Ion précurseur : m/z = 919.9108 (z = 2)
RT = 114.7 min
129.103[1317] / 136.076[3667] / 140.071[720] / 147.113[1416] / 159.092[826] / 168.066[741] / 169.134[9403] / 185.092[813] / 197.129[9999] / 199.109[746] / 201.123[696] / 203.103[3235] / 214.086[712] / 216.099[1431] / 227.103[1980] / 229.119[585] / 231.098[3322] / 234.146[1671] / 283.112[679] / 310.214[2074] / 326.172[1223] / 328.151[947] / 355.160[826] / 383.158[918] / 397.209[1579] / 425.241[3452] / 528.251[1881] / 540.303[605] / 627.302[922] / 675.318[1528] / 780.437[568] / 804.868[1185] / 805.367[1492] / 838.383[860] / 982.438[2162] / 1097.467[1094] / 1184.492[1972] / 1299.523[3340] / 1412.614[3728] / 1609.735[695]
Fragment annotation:
| m/z | ion |
|---|---|
| 147.113 | y1 |
| 234.146 | y2 |
| 397.209 | y3 |
| 528.251 | y4 |
| 675.318 | y5 |
| 838.383 | y6 |
| 982.438 | y8 |
| 1097.467 | y9 |
| 1184.492 | y10 |
| 1299.523 | y11 |
| 1412.614 | y12 |
| 804.868 | y14^2+ |
| 231.098 | b2 |
| 328.151 | b3 |
| 540.303 | b5 |
| 129.103 | y1-H2O |
| 203.103 | a2 |
| 169.134 | int. PV-CO |
| 197.129 | int. PV |
| 199.109 | int. EP-CO |
| 201.123 | int. LD-CO |
| 227.103 | int. EP |
| 229.119 | int. LD |
| 310.214 | int. PVL |
| 326.172 | int. EPV |
| 425.241 | int. PVLD |
| 627.302 | int. PVLDSD |
| 136.076 | imm Y |
| 805.367 | y14^2+ M+1 |
Sequence: TEPVLDSDGSYFMYSK (almost certain)
Modifications: none
Chemical formula: C82H119N17O29S
Precursor mass error: -0.5 ppm
Matched intensity: 88%
Peptide ends: one end was not made by the enzyme
Stretches of unproven order: T1-E2, G9-S10

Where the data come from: Digestion of the proteins employed trypsin. Data were collected with HCD fragmentation on Q Exactive HF.